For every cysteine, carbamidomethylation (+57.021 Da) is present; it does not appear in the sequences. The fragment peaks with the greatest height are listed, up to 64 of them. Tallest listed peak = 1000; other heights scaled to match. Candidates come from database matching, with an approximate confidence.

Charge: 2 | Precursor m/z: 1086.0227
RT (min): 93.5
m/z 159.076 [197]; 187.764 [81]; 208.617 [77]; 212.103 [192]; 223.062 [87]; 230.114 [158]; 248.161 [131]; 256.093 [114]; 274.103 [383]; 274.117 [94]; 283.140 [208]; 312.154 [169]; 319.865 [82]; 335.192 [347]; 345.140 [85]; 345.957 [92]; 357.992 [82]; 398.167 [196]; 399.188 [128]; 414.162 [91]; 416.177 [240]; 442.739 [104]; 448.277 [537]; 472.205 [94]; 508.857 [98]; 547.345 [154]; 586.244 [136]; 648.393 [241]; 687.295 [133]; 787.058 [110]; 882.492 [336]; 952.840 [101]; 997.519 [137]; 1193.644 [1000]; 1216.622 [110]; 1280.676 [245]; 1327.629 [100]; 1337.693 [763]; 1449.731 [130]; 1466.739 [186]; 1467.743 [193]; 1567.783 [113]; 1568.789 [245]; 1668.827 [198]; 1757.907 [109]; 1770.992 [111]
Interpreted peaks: 248.161 = y2, 335.192 = y3, 448.277 = y4, 547.345 = y5, 648.393 = y6, 882.492 = y8, 997.519 = y9, 1193.644 = y11, 1280.676 = y12, 1337.693 = y13, 1466.739 = y14, 1567.783 = y15, 1668.827 = y16, 230.114 = b3, 416.177 = b5, 212.103 = b3-H2O, 283.140 = b4-H2O, 398.167 = b5-H2O, 586.244 = b7-H2O, 687.295 = b8-H2O, 159.076 = AS internal, 256.093 = SAD-H2O internal, 274.103 = SAD internal, 312.154 = PVD internal, 345.140 = ASAD internal, 399.188 = SPVD internal, 1467.743 = y14 isotope
Peptide: AASADSTTEGSPVDSFTVLSTK (99%)
Mods: none | Mass error: +1.4 ppm | Explained intensity: 78% | Bonds covered: 15 of 21 | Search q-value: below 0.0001 | Neutral mass: 2170.031 Da | Order not fixed by the main ion series: A1-S3, A4-D5, P12-V13, S15-F16, T21-K22

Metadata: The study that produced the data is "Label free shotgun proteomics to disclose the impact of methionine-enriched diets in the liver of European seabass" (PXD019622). Sample species: Dicentrarchus labrax. The sample: material: liver; time: 85 days of feeding. Digestion: trypsin. Tandem mass spectra were obtained on Q Exactive.